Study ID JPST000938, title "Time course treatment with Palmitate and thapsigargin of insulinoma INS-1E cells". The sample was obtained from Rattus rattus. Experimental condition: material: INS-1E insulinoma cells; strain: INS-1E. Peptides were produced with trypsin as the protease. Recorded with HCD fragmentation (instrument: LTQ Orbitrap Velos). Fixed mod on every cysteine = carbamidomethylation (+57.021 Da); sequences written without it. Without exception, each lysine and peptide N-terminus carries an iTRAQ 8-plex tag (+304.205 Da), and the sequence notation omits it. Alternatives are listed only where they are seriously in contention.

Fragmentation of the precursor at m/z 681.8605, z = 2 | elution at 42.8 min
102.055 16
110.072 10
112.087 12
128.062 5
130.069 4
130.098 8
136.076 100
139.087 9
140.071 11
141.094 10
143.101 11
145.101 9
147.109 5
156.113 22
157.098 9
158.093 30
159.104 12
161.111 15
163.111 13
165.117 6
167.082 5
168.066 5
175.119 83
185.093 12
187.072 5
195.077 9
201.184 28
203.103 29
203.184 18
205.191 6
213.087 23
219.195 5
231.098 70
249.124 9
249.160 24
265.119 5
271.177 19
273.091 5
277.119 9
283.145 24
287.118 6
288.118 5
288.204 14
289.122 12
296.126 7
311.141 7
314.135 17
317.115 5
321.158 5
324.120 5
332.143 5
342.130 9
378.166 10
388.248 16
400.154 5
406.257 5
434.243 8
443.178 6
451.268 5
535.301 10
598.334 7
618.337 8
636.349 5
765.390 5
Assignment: TETEFYLR, probability 99%
Modifications: only the fixed ones; Elemental formula: C55[13C]7H95N14[15N]O19; Theoretical neutral mass: 1361.7134 Da; Precursor error: -5.1 ppm; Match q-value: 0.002; Source protein: Beta-mannosidase (Manba, Q4FZV0); Neutral mass: 1361.706 Da; Order not shown by the fragments: none
Peak identities:
mz,ion
175.12,y1
288.20,y2
451.27,y3
598.33,y4
406.26,b1
535.30,b2
636.35,b3
765.39,b4
158.09,y1-NH3
271.18,y2-NH3
434.24,y3-NH3
618.34,b3-H2O
378.17,int TEF
102.06,Imm-E
112.09,Imm-R-NH3
136.08,Imm-Y